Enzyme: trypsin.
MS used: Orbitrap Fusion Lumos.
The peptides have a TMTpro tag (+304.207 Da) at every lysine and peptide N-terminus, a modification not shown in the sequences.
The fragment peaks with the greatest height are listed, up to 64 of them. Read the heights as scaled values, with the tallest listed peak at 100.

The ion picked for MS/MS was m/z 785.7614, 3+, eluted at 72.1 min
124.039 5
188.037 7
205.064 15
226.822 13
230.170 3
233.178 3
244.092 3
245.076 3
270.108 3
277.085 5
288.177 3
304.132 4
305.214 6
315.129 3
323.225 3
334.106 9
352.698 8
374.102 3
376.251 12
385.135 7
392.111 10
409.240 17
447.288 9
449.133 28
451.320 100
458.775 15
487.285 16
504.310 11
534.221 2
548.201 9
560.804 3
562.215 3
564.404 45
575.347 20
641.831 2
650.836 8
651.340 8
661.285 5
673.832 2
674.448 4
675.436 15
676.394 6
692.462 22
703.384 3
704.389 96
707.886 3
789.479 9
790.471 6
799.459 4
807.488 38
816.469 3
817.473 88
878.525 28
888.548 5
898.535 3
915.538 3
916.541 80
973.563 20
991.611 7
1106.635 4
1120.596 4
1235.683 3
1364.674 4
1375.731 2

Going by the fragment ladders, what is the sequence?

Neutral mass 2354.262 Da (precursor m/z 785.7614, 3+).

y ions: C-terminus first, starting mass water plus a proton (19.018):
y1 451.320: +432.302 = K(+304.21)
y2 564.404: +113.084 = L/I
y3 692.462: +128.058 = Q
y4 807.488: +115.026 = D
y5 878.525: +71.037 = A
y6 991.611: +113.086 = L/I
y7 1106.635: +115.024 = D
y8 1235.683: +129.048 = E
Between the last y ion and the whole peptide (MH+): 1119.59 = a gap that this step does not resolve

The b series is read from the N-terminus and starts from a proton (1.007):
b1 376.251: +375.244 = A with the terminal +304.21
b2 447.288: +71.037 = A
b3 504.310: +57.022 = G
b4 575.347: +71.037 = A
b5 704.389: +129.042 = E
b6 817.473: +113.084 = L/I
b7 916.541: +99.068 = V
b8 973.563: +57.022 = G
b9 1120.596: +147.033 = M(+15.99)
b11 1364.674: +244.078 = a mass that would fit D + E, or M(+15.99) + P

The spectrum is assigned to AAGAELVGM[Oxidation]EDLADQIK, calculated mass 2354.265 Da. The masses do not tell L from I, so that choice is not read from the ladders.

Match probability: 99%
Marked peaks: 451.320 -> y1, 704.389 -> b5, 817.473 -> b6, 916.541 -> b7, 564.404 -> y2, 807.488 -> y4, 878.525 -> y5, 449.133 -> int GM[Oxidation]ED, 692.462 -> y3, 575.347 -> b4, 973.563 -> b8, 205.064 -> int GM[Oxidation], 675.436 -> y3-NH3, 376.251 -> b1, 504.310 -> b3, 392.111 -> int M[Oxidation]ED, 447.288 -> b2, 334.106 -> int GM[Oxidation]E, 789.479 -> y4-H2O, 991.611 -> y6, 305.214 -> whole tag, 676.394 -> a5, 277.085 -> int M[Oxidation]E, 888.548 -> a7, 674.448 -> y3-H2O, 1364.674 -> b11, 304.132 -> int VGM[Oxidation], 1106.635 -> y7, 799.459 -> b6-H2O, 1120.596 -> b9, 898.535 -> b7-H2O, 1235.683 -> y8, 374.102 -> int M[Oxidation]ED-H2O, 244.092 -> int DQ, 315.129 -> int ADQ, 245.076 -> int ED, 1375.731 -> y10-CH4SO